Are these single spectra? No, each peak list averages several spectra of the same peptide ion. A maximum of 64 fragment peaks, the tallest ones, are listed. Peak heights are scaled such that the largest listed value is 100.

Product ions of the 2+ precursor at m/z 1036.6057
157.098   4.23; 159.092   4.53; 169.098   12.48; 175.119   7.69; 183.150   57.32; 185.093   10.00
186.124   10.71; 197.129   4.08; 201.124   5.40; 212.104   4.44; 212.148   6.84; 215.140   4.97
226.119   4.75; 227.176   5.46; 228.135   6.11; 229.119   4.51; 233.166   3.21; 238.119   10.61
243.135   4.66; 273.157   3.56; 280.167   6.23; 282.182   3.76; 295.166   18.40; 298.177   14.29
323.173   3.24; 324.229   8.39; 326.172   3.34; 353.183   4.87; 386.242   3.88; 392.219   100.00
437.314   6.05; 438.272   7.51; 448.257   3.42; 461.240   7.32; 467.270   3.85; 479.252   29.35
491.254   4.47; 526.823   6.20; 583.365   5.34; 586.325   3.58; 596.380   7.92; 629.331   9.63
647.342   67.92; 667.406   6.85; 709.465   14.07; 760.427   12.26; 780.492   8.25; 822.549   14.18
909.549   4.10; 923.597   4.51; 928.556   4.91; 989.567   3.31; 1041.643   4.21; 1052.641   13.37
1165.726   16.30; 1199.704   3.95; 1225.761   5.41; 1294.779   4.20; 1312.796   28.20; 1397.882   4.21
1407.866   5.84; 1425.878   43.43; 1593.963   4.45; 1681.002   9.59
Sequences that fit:
  LSGKPLLLTELFLPASPLY | 99%
Theoretical neutral mass: 2071.1969 Da
Intensity explained: 77%
Residues whose order the peaks leave open: L1-S2, G3-K4, P5-L6, P14-A15, L18-Y19
Annotated peaks:
157.098,internal SP-CO
169.098,internal PA
185.093,internal SP
186.124,internal GK
197.129,internal LT-H2O
201.124,b2
215.140,internal LT
227.176,internal LL
243.135,internal EL
273.157,internal SGK
280.167,internal SPL-H2O
282.182,internal LPA
295.166,y2
298.177,internal SPL
324.229,internal PLL
353.183,internal PASP
386.242,b4
392.219,y3
437.314,internal PLLL
461.240,y4-H2O
479.252,y4
491.254,internal TELF
526.823,b10++
583.365,b11++
596.380,b6
629.331,y6-H2O
647.342,y6
667.406,internal PLLLTE
709.465,b7
760.427,y7
822.549,b8
923.597,b9
1052.641,b10
1165.726,b11
1294.779,b12-H2O
1312.796,b12
1397.882,a13
1407.866,b13-H2O
1425.878,b13
1593.963,b15
1681.002,b16

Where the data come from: Species sampled: Escherichia coli. Precursor fragmentation: HCD.